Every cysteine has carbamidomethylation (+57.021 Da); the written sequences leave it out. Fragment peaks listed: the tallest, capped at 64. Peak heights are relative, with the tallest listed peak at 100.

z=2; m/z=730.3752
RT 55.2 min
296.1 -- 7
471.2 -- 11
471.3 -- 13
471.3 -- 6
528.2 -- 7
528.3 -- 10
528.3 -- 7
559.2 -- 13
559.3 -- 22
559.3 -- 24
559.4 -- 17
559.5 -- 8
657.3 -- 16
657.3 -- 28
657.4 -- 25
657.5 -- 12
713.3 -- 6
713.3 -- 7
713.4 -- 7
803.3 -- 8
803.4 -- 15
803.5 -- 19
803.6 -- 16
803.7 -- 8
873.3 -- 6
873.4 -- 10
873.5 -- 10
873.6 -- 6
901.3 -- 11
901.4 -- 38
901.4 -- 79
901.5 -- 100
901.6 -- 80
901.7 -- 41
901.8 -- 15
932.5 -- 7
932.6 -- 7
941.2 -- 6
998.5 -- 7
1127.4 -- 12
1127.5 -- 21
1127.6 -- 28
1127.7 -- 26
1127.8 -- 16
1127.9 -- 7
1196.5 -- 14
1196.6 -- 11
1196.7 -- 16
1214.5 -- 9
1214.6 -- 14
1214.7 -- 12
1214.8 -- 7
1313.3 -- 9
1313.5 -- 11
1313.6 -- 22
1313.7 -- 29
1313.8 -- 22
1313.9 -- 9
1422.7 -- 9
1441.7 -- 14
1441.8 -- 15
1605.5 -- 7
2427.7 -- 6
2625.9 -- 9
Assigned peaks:
559.3 → y5
803.5 → y7
932.5 → y8
528.3 → b4
657.3 → b5
901.5 → b7
998.5 → b8
1127.6 → b9
1214.6 → b10
1313.7 → b11
1196.7 → b10-H2O
873.5 → a7
Leading candidate: RLEEEPFPESVK (99%)
Modified residues: none; Formula: C65H102N16O22; Backbone bonds with an ion: 7 of 11; Stretches of unproven order: R1-E4, P6-F7

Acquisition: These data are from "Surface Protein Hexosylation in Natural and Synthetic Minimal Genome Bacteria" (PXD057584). The study covers Mycoplasmoides genitalium G37 and Mycoplasma mycoides subsp. capri str. GM12. The sample: strain: JCVI-Syn3A; material: membrane-enriched cell fraction; genotype: synthetic minimal genome; medium: SP4 medium with 3 mg/mL maltose; time: stationary phase; extract: trypsin/Lys-C digest, C18 cleanup. Digestion of the proteins employed trypsin. The measurements were made on LTQ Orbitrap Velos Pro. Fragment tolerance: 0.5 m/z.